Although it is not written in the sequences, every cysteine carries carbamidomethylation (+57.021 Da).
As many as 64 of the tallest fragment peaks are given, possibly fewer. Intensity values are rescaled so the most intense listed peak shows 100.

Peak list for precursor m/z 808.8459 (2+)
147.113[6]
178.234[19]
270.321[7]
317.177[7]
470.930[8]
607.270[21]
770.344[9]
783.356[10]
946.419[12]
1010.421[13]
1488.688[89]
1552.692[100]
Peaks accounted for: {"607.270": "y5", "1010.421": "b7", "946.419": "b7-CH4SO", "783.356": "b6-CH4SO", "770.344": "y6", "147.113": "y1"}
Call: RM[+15.9949]NHYEYPEM[+15.9949]SK
Match confidence: 90%
Modifications: oxidation on M2 and oxidation on M10; Mass error: +0.8 ppm; Explained intensity: 24%; Cleavages seen: 3 of 11; Residues the ladder does not order: R1-E6, P8-S11

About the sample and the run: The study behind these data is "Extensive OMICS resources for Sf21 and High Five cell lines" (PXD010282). Organisms in this study: Spodoptera frugiperda and Trichoplusia ni. Sample conditions: strain: High Five; material: cells; extract: tryptic peptides, high pH reversed-phase prefractionated; method: MaxQuant Andromeda peak list, HCD FTMS. The peptides result from digestion with trypsin. Where isotope peaks gave a fragment's charge, it was converted to its singly charged m/z.